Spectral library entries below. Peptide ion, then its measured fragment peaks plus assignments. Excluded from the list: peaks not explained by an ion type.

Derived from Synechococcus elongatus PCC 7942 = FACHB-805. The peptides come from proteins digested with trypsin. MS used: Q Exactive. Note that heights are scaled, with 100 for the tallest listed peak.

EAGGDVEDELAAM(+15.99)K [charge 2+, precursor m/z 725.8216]
102.055  27 <a1>
115.050  19 <int(GG)>
129.102  24 <y1-H2O>
130.087  16 <y1-NH3>
147.113  18 <y1>
173.092  76 <a2>
183.076  68 <b2-H2O>
186.087  8 <int(AGG)>
201.087  18 <b2>
201.123  9 <int(VE-CO)>
229.118  9 <int(VE)>
230.077  100 <int(GGD)>
230.150  15 <y2-CH4SO>
240.098  16 <b3-H2O>
245.076  11 <int(ED)>
276.137  8 <y2-H2O>
294.148  51 <y2>
297.119  32 <b4-H2O>
301.114  17 <int(AGGD)>
301.187  28 <y3-CH4SO>
358.162  11 <int(DEL)>
365.185  49 <y3>
372.224  27 <y4-CH4SO>
374.119  7 <int(EDE)>
412.146  89 <b5-H2O>
429.197  8 <int(DELA)>
436.222  42 <y4>
485.308  9 <y5-CH4SO>
511.215  15 <b6-H2O>
549.307  18 <y5>
614.350  12 <y6-CH4SO>
678.349  10 <y6>
729.377  27 <y7-CH4SO>
793.375  29 <y7>
858.420  38 <y8-CH4SO>
904.403  9 <y8-H2O>
922.416  40 <y8>
957.489  15 <y9-CH4SO>
1021.481  10 <y9>
1186.561  13 <y12-CH4SO>
1250.550  8 <y12>
Conf.: 99%

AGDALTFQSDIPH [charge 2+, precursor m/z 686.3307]
101.071  12 <a2>
110.072  22 <immonium H>
120.081  18 <immonium F>
129.066  18 <b2>
156.077  50 <y1>
157.133  10 <int(AL-CO)>
159.076  3 <int(DA-CO)>
185.128  8 <int(AL)>
187.071  6 <int(DA)>
197.128  5 <int(LT-H2O)>
211.144  3 <int(IP)>
215.139  5 <int(LT)>
216.098  6 <a3>
221.128  7 <int(TF-CO)>
235.119  53 <y2-H2O>
244.093  67 <b3>
249.123  4 <int(TF)>
253.129  100 <y2>
276.134  7 <int(FQ)>
287.135  19 <a4>
300.156  3 <int(DAL)>
313.114  6 <int(QSD-H2O)>
315.130  23 <b4>
331.124  8 <int(QSD)>
357.176  4 <int(GDAL)>
366.213  4 <y3>
377.181  4 <int(TFQ)>
400.219  9 <a5>
428.214  3 <b5>
478.193  5 <int(FQSD)>
568.271  8 <y5>
679.303  4 <y6-NH3>
696.328  3 <y6>
843.399  4 <y7>
944.445  6 <y8>
Conf.: 99%